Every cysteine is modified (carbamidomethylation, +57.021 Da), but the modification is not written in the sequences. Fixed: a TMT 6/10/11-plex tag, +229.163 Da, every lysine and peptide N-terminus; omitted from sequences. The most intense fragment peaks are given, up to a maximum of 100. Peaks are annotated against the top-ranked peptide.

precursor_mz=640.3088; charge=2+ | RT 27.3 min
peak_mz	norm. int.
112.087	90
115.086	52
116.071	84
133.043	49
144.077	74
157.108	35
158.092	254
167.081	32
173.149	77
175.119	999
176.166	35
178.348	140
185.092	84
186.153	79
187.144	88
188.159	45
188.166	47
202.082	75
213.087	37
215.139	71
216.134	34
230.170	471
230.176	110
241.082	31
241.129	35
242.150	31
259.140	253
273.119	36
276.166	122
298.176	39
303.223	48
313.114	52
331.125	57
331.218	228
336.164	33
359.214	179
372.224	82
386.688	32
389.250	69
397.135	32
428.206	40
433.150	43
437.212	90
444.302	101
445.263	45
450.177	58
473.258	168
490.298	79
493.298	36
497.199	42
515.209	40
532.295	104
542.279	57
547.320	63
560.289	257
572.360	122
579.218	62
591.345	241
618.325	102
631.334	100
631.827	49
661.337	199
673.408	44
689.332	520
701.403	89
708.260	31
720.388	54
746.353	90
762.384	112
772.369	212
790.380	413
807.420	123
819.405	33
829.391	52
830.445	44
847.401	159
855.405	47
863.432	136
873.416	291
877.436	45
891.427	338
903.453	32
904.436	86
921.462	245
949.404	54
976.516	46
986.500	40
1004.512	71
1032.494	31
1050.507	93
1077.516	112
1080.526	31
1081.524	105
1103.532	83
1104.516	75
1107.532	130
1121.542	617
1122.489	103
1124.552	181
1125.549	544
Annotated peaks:
y1 +R 175.119
y3 +CD 450.177
y4 +E 579.218
y5 +E 708.260
y7 +LQ 949.404
b1 +T 331.218
b2 +L 444.302
b3 +Q 572.360
b4 +E 701.403
b5 +E 830.445
y1-H2O 157.108
y1-NH3 158.092
y2-NH3 273.119
y3-NH3 433.150
a1 303.223
a4 673.408
Imm-R-NH3 112.087
Imm-C(cam) 133.043
whole tag 230.170
Proposed peptide: TLQEECDR
Reliability: 0.99
Modified residues: only the fixed ones | Calculated mass: 1278.6077 Da | Explained intensity: 24% | Bonds covered: 6 of 7 | Source protein: Mediator of RNA polymerase II transcription subunit 22 (MED22, Q15528) | Species: Homo sapiens
Likely also present: ENSETTLTR [z=2] - y2 276.166, y3 389.250, b2 473.258, y4 490.298, b3 560.289, y5 591.345, b4 689.332, y6 720.388, b5 790.380, y7 807.420, b6 891.427, y8 921.462, b7 1004.512

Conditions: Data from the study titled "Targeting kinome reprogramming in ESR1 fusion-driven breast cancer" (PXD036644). Species in the dataset: Homo sapiens and Mus musculus. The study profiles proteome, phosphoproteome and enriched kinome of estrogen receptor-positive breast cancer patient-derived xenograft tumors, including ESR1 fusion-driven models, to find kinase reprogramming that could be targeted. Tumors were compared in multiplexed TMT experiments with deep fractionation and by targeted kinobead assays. Experimental condition: material: patient-derived xenograft tumor; clinical group: ER-positive breast cancer; fraction: 05. Enzyme used for proteolysis: trypsin. Acquisition details: instrument LTQ Orbitrap, fragmentation HCD.